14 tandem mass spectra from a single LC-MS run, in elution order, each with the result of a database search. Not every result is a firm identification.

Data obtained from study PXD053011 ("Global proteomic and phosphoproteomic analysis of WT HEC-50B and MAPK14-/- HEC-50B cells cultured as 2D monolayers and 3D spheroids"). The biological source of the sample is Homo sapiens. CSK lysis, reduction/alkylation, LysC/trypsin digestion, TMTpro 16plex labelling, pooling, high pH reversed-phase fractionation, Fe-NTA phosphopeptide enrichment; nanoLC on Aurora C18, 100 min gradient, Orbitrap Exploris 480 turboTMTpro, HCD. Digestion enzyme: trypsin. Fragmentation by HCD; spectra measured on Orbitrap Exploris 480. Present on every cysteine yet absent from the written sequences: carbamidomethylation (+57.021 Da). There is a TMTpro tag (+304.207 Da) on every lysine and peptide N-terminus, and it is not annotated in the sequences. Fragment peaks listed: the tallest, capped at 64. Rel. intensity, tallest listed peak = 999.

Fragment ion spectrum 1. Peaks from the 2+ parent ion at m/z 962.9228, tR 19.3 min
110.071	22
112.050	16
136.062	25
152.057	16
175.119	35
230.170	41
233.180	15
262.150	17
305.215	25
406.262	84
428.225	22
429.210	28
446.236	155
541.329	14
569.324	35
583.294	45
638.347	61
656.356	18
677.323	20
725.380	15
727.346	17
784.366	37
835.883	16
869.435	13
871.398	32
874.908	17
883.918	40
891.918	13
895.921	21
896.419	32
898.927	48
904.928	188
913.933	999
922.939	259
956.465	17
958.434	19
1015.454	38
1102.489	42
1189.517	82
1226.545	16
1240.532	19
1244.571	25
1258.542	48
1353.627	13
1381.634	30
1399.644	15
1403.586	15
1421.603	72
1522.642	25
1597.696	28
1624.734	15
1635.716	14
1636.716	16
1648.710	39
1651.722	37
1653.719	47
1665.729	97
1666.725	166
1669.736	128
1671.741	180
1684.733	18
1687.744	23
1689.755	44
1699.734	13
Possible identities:
1) TYS(+79.97)SSGSSGGSHPSSR 75%
2) TYSS(+79.97)SGSSGGSHPSSR 20%
Annotation under the best match:
imm(H) 110.071
y1+ 175.119
y2+ 262.150
tag ion 305.215
b1+ 406.262
y4-H2O+ 428.225
y4-NH3+ 429.210
y4+ 446.236
a2+ 541.329
b2+ 569.324
y5+ 583.294
b3-H3PO4+ 638.347
b4-H3PO4+ 725.380
y7+ 727.346
y8+ 784.366
b6-H3PO4+ 869.435
y9+ 871.398
prec-H3PO4++ 913.933
b7-H3PO4+ 956.465
y10+ 958.434
y11+ 1015.454
y12+ 1102.489
y13+ 1189.517
b11-H3PO4+ 1244.571
y14-H3PO4+ 1258.542
b12-H3PO4+ 1381.634
y15-H3PO4+ 1421.603

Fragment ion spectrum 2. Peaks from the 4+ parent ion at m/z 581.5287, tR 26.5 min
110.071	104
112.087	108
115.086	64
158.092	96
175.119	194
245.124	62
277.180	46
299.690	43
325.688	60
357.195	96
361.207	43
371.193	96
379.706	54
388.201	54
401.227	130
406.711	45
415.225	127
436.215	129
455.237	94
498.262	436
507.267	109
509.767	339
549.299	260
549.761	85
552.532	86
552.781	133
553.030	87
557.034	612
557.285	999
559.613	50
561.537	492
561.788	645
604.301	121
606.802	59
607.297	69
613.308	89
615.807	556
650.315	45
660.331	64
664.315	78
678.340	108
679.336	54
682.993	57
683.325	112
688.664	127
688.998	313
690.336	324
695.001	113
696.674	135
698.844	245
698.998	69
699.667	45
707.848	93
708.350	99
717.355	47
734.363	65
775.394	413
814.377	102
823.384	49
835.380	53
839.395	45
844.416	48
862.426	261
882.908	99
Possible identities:
1) RHCAPS(+79.97)PDRSPELSSSR 99%
Annotation:
imm(H) 110.071
imm(R-NH3) 112.087
y1-NH3+ 158.092
y1+ 175.119
y2-NH3+ 245.124
b2++ 299.690
b3-NH3++ 371.193
b3++ 379.706
y7++ 388.201
b4-NH3++ 406.711
b4++ 415.225
y4+ 436.215
b5-NH3++ 455.237
b6-H3PO4++ 498.262
y9++ 509.767
y5+ 549.299
prec-H3PO4++++ 557.034
prec-H3PO4++++ 13C 557.285
b8-H3PO4++ 604.301
y11-H2O++ 606.802
y11-NH3++ 607.297
y11++ 615.807
y12-H3PO4++ 650.315
y6-H2O+ 660.331
y6+ 678.340
y13-H3PO4++ 698.844
y14-H3PO4++ 734.363
y7+ 775.394
b11-H2O++ 814.377
b11++ 823.384
y8-H2O+ 844.416
y8+ 862.426
y16-H3PO4++ 882.908

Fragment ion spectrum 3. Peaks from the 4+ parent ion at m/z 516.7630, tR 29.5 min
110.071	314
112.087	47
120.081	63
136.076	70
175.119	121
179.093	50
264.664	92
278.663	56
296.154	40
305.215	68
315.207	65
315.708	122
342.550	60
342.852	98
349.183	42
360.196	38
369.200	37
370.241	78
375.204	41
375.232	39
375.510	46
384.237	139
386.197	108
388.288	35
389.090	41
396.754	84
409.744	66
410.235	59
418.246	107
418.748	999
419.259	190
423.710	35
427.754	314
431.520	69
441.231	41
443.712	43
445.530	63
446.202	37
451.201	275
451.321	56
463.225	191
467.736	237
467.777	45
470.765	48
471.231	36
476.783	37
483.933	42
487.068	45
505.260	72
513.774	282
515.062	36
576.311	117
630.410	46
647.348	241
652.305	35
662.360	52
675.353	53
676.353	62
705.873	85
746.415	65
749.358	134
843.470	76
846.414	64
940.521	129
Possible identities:
1) NHSGSRT(+79.97)PPVALNSSR 75%
2) NHSGS(+79.97)RTPPVALNSSR 20%
Annotation under the best match:
imm(H) 110.071
imm(R-NH3) 112.087
y1+ 175.119
b2++ 278.663
tag ion 305.215
y3+ 349.183
b7+++ 375.510
b1+ 419.259
y4-NH3+ 446.202
y4+ 463.225
y9++ 470.765
b7-H3PO4++ 513.774
y5+ 576.311
y6+ 647.348
y13-H3PO4++ 662.360
y14-H3PO4++ 705.873
y7+ 746.415
y8+ 843.470
y9+ 940.521

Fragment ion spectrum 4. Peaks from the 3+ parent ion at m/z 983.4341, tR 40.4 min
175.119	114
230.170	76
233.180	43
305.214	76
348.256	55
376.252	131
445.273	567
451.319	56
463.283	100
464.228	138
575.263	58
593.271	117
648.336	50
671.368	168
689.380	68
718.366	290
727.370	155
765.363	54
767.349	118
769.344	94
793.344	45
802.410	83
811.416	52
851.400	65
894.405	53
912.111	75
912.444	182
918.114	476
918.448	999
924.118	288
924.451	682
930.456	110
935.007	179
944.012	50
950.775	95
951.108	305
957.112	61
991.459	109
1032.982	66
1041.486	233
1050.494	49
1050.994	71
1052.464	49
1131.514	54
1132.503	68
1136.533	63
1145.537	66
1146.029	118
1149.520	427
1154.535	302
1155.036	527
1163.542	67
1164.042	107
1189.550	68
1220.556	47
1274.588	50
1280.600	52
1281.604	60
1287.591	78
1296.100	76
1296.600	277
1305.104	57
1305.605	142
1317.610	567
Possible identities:
1) AS(+79.97)PEPQRENAS(+79.97)PAPGTTAEEAMSR 99%
Annotation:
y1+ 175.119
tag ion 305.214
a1+ 348.256
b1+ 376.252
b2-H3PO4+ 445.273
y4+ 464.228
y11++ 575.263
y5+ 593.271
b9-H3PO4++ 648.336
b4-H3PO4+ 671.368
b11-H3PO4++ 767.349
b4+ 769.344
y7+ 793.344
b13-H3PO4++ 851.400
y8+ 894.405
prec-H3PO4+++ 950.775
prec-H3PO4+++ 13C 951.108
y20-H3PO4++ 1041.486
y10+ 1052.464
y11-H2O+ 1131.514
y11-NH3+ 1132.503
y11+ 1149.520
y22-H3PO4++ 1154.535
y22-H3PO4++ 13C 1155.036
y12+ 1220.556
y13+ 1317.610

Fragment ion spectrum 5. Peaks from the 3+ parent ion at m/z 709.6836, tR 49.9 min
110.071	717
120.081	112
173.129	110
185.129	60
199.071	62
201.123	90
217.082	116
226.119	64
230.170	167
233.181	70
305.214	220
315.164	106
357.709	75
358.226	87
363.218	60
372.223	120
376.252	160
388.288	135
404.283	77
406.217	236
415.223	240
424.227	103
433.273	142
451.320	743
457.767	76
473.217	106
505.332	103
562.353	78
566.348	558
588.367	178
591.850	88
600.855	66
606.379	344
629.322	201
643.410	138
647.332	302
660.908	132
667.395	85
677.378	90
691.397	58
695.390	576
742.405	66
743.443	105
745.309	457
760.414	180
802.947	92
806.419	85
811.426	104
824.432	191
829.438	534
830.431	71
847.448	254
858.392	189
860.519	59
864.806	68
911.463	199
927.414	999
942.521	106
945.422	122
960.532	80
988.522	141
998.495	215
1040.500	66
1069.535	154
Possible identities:
1) ASS(+79.97)DLSIASSEEDK 50%
2) AS(+79.97)SDLSIASSEEDK 45%
Annotation under the best match:
LS-CO internal 173.129
IA internal 185.129
SE-H2O internal 199.071
LS internal 201.123
SE internal 217.082
tag ion 305.214
b1+ 376.252
y1+ 451.320
y2+ 566.348
b4-H3PO4+ 647.332
y3-H2O+ 677.378
y3+ 695.390
b4+ 745.309
b5-H3PO4+ 760.414
y4-H2O+ 806.419
y4+ 824.432
b6-H3PO4+ 847.448
b5+ 858.392
y5+ 911.463
b6-H2O+ 927.414
b6+ 945.422
b7-H3PO4+ 960.532
y6+ 998.495
b7-H2O+ 1040.500
y7+ 1069.535

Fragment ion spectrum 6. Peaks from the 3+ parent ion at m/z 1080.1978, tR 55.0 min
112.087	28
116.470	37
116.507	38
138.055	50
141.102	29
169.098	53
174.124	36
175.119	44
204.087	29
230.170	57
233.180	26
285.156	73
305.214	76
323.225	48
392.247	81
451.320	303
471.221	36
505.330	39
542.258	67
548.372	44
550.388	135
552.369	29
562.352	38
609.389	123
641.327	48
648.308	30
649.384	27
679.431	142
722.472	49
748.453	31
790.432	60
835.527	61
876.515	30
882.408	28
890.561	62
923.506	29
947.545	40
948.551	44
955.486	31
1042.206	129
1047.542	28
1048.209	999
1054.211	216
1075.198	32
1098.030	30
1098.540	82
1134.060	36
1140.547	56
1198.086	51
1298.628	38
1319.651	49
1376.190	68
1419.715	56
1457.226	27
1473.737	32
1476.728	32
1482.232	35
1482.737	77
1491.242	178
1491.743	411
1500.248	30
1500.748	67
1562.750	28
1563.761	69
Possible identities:
1) SLGSVQAPSYGARPVSSAAS(+79.97)VYAGAGGSGSR 40%
2) SLGSVQAPSYGARPVSS(+79.97)AASVYAGAGGSGSR 20%
3) SLGSVQAPSYGARPVS(+79.97)SAASVYAGAGGSGSR 15%
4) SLGSVQAPS(+79.97)YGARPVSSAASVYAGAGGSGSR 5%
Annotation under the best match:
imm(R-NH3) 112.087
y1+ 175.119
tag ion 305.214
b1+ 392.247
b2+ 505.330
b3+ 562.352
y8+ 648.308
b4+ 649.384
b5+ 748.453
b6+ 876.515
y10+ 882.408
b7+ 947.545
b7+ 13C 948.551
prec-H3PO4+++ 1047.542
y18-H3PO4+ 1562.750

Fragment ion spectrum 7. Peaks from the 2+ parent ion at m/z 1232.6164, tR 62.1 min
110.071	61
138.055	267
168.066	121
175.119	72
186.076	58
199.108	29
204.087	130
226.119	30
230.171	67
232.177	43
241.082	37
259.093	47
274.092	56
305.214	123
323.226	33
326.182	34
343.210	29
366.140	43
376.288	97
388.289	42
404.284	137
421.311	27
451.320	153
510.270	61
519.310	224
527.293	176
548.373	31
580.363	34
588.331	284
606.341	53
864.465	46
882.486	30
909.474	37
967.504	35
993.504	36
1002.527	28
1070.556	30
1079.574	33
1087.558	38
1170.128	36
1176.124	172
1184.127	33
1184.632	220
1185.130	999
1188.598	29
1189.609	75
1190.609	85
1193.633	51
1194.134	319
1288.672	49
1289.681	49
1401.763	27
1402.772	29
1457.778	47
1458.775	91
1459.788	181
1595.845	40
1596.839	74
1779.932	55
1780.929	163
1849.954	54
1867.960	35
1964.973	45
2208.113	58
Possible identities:
1) VDSPS(+79.97)HGLVTSSLCIPSPAR 50%
2) VDS(+79.97)PSHGLVTSSLCIPSPAR 45%
Annotation under the best match:
imm(H) 110.071
y1+ 175.119
tag ion 305.214
y3-NH3+ 326.182
y3+ 343.210
a1+ 376.288
b1+ 404.284
y5-NH3+ 510.270
b2+ 519.310
y5+ 527.293
b3-H2O+ 588.331
b3+ 606.341
b6-H3PO4+ 909.474
b8-H3PO4+ 1079.574
y10+ 1087.558
y11+ 1188.598
y14+ 1457.778

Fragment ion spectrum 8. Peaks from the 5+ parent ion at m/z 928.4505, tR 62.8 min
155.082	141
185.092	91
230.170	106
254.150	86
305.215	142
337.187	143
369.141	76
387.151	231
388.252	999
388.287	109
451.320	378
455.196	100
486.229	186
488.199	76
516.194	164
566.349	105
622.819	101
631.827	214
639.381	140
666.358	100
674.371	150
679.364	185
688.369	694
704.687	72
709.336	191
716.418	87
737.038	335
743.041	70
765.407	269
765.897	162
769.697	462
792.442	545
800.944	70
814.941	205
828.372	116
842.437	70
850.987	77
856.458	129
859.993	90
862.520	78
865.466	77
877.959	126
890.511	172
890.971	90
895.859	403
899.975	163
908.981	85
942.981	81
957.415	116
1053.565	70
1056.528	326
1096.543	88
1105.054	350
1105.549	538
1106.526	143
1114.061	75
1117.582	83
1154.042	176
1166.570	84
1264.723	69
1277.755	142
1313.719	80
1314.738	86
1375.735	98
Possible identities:
1) T(+79.97)PPRDLPTIPGVTSPSSDEPPMEASQSHLRNS(+79.97)PEDK 65%
2) T(+79.97)PPRDLPTIPGVTSPSSDEPPMEASQS(+79.97)HLRNSPEDK 15%
3) T(+79.97)PPRDLPTIPGVTSPSSDEPPMEAS(+79.97)QSHLRNSPEDK 10%
Annotation under the best match:
PG internal 155.082
SP internal 185.092
PGV internal 254.150
tag ion 305.215
PSSD internal 387.151
y1+ 451.320
EPPM internal 455.196
b1+ 486.229
PSSDE internal 516.194
y2+ 566.349
b8-H2O++ 622.819
b8++ 631.827
b9-H3PO4++ 639.381
b9-H2O++ 679.364
b9++ 688.369
b11-H3PO4++ 716.418
b11++ 765.407
y17+++ 769.697
y4+ 792.442
b12++ 814.941
y12-H3PO4++ 842.437
b13-H2O++ 856.458
b14-H3PO4++ 859.993
b13++ 865.466
y13-H3PO4++ 877.959
b14-H2O++ 899.975
b14++ 908.981
y16-H3PO4++ 1056.528
y17-H3PO4++ 1105.054
y17-H3PO4++ 13C 1105.549
b19-H3PO4++ 1117.582
y17++ 1154.042
b19++ 1166.570
b9-H3PO4+ 1277.755
b9+ 1375.735

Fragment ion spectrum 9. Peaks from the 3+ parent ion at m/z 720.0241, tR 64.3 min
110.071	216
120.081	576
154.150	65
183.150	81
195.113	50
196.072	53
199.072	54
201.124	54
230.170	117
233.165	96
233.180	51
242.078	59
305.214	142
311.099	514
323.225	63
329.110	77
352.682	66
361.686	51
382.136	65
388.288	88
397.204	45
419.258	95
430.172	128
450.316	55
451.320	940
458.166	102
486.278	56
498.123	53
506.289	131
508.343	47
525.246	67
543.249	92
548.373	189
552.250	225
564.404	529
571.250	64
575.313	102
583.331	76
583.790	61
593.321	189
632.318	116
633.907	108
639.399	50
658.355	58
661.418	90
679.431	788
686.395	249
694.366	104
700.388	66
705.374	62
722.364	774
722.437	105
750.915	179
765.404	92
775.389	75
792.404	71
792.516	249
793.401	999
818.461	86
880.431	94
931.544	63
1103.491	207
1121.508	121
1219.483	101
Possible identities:
1) NSSEASS(+79.97)GDFLDLK 95%
Annotation:
imm(F) 120.081
tag ion 305.214
b1+ 419.258
y1+ 451.320
b2+ 506.289
y2+ 564.404
b3-H2O+ 575.313
b3+ 593.321
y3-H2O+ 661.418
y3+ 679.431
a4+ 694.366
b4+ 722.364
a5+ 765.404
b5-H2O+ 775.389
y4+ 792.516
b5+ 793.401
b6+ 880.431
b9-H3PO4+ 1121.508
b9+ 1219.483

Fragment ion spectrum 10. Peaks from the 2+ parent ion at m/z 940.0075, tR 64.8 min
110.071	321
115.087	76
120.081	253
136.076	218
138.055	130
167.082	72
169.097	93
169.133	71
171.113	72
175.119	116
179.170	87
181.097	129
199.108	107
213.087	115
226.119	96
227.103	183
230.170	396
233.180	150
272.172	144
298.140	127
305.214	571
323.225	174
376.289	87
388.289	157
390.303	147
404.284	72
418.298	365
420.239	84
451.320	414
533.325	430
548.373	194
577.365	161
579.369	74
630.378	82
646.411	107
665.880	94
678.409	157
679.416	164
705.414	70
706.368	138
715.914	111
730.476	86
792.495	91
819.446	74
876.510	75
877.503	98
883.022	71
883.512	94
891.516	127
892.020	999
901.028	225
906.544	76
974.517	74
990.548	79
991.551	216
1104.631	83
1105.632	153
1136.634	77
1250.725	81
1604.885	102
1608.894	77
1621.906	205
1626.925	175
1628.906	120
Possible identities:
1) LDLTENLTGS(+79.97)K 90%
2) LDLTENLT(+79.97)GSK 5%
Annotation under the best match:
tag ion 305.214
a1+ 390.303
b1+ 418.298
y1+ 451.320
b2+ 533.325
y3-H3PO4+ 577.365
b3+ 646.411
y4-H3PO4+ 678.409
b5+ 876.510
b6+ 990.548

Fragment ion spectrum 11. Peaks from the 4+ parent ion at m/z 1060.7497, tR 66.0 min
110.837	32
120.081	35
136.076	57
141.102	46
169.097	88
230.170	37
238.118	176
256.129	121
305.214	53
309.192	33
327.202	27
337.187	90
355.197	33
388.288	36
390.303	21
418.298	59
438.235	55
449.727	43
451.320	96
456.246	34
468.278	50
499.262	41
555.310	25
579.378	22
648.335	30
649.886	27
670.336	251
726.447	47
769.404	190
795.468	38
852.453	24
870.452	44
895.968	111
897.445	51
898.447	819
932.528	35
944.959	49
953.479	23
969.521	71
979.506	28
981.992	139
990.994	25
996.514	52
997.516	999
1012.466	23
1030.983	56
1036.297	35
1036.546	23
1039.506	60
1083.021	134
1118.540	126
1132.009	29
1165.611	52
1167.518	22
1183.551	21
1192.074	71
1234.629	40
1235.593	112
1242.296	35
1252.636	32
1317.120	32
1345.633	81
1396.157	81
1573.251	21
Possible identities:
1) YSDVEVPASVTGYSFASDGDSGTCSPLRHS(+79.97)FQK 95%
Annotation:
imm(F) 120.081
imm(Y) 136.076
PA-CO internal 141.102
PA internal 169.097
PAS-H2O internal 238.118
PAS internal 256.129
tag ion 305.214
VPAS internal 355.197
y1+ 451.320
PASVT internal 456.246
b1+ 468.278
b2+ 555.310
y2+ 579.378
y8-H3PO4++ 649.886
b3+ 670.336
y3+ 726.447
b4+ 769.404
y4-H3PO4+ 795.468
y12-H3PO4++ 852.453
a5+ 870.452
y13-H3PO4++ 895.968
b5+ 898.447
y5-H3PO4+ 932.528
y13++ 944.959
y14-H3PO4++ 953.479
a6+ 969.521
b6-H2O+ 979.506
y15-H3PO4++ 981.992
b6+ 997.516
y15++ 1030.983
y16-H3PO4++ 1039.506
y17-H3PO4++ 1083.021
y18-H3PO4++ 1118.540
y17++ 1132.009
b8+ 1165.611
y18++ 1167.518
y19-H3PO4++ 1192.074
b9-H2O+ 1234.629
y20-H3PO4++ 1235.593
b9+ 1252.636
y21-H3PO4++ 1317.120
y22-H3PO4++ 1345.633
y23-H3PO4++ 1396.157
y27-H3PO4++ 1573.251

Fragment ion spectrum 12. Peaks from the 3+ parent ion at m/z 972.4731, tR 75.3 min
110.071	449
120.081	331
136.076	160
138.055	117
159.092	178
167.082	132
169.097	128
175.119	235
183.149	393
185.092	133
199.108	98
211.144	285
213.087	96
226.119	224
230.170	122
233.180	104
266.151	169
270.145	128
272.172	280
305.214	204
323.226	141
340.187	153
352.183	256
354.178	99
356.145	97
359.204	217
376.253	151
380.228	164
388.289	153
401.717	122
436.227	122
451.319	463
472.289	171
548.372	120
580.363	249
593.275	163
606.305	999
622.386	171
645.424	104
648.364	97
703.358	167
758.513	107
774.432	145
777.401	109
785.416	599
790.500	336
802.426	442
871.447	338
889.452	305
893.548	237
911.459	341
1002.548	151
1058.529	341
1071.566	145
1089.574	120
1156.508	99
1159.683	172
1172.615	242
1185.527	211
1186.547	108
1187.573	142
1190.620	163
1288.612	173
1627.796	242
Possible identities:
1) EGDPVSLSTPLETEFGS(+79.97)PSELSPR 90%
Annotation:
imm(F) 120.081
PS-H2O internal 167.082
y1+ 175.119
PL-CO internal 183.149
PS internal 185.092
TP internal 199.108
PL internal 211.144
DP internal 213.087
y2+ 272.172
tag ion 305.214
PLE internal 340.187
y3+ 359.204
y4+ 472.289
b3+ 606.305
b4+ 703.358
a5+ 774.432
y7+ 785.416
b5+ 802.426
b6-H2O+ 871.447
b6+ 889.452
y9-H3PO4+ 911.459
b7+ 1002.548
y10-H3PO4+ 1058.529
b8-H2O+ 1071.566
b8+ 1089.574
y10+ 1156.508
b9-H2O+ 1172.615
y11-H3PO4+ 1187.573
b9+ 1190.620
y12-H3PO4+ 1288.612
y15-H3PO4+ 1627.796

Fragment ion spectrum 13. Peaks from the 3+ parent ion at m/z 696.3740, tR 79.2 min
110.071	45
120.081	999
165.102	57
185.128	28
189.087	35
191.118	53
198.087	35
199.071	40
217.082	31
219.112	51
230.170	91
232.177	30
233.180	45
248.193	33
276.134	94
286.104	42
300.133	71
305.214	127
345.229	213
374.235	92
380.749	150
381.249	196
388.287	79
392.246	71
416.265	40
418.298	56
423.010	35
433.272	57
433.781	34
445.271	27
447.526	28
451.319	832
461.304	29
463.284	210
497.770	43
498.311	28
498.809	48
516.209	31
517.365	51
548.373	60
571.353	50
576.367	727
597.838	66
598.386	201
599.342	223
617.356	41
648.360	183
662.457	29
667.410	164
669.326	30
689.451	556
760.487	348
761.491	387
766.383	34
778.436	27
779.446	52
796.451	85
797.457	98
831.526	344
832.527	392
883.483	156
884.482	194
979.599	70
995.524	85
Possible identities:
1) SALLAAFQSES(+79.97)FK 95%
Annotation:
imm(F) 120.081
AL internal 185.128
SE-CO internal 189.087
AF-CO internal 191.118
SE-H2O internal 199.071
SE internal 217.082
AF internal 219.112
FQ internal 276.134
tag ion 305.214
b1+ 392.246
b2-H2O+ 445.271
y1+ 451.319
b2+ 463.284
a3+ 548.373
b3+ 576.367
y2+ 598.386
y3-H3PO4+ 667.410
b4+ 689.451
b5+ 760.487
y4-H3PO4+ 796.451
b6+ 831.526
y5-H3PO4+ 883.483

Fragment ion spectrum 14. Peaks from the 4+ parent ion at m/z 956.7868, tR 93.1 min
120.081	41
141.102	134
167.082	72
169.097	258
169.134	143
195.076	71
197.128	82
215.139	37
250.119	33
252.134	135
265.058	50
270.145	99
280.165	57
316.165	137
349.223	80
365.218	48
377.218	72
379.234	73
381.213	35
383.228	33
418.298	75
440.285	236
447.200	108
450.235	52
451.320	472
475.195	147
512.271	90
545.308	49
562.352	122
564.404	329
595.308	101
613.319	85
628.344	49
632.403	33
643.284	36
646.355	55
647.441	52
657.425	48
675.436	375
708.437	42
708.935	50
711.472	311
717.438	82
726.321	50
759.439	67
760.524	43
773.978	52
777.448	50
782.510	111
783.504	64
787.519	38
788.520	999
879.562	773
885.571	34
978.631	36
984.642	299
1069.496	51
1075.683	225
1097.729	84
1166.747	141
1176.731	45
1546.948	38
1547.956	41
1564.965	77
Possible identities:
1) LGSLLPVLS(+79.97)PTSLPS(+79.97)PLPATLETPVPAFLK 80%
2) LGSLLPVLS(+79.97)PTSLPSPLPAT(+79.97)LETPVPAFLK 10%
Annotation under the best match:
imm(F) 120.081
PA-CO internal 141.102
PA internal 169.097
PV-CO internal 169.134
PV internal 197.128
TL internal 215.139
PAT-H2O internal 252.134
S(+79.97)P internal 265.058
PAT internal 270.145
PAF internal 316.165
PVPA internal 365.218
PLPA internal 379.234
LPAT internal 383.228
b1+ 418.298
y5++ 440.285
y1+ 451.320
LPS(+79.97)P internal 475.195
PATLE internal 512.271
b3+ 562.352
y2+ 564.404
PATLET internal 613.319
PS(+79.97)PLPA internal 643.284
a4+ 647.441
b4-H2O+ 657.425
b4+ 675.436
y3+ 711.472
a5+ 760.524
y4+ 782.510
b5+ 788.520
y5+ 879.562
b6+ 885.571
y6+ 978.631
b7+ 984.642
y7+ 1075.683
b8+ 1097.729
b9-H3PO4+ 1166.747
y8+ 1176.731
b13-H3PO4+ 1564.965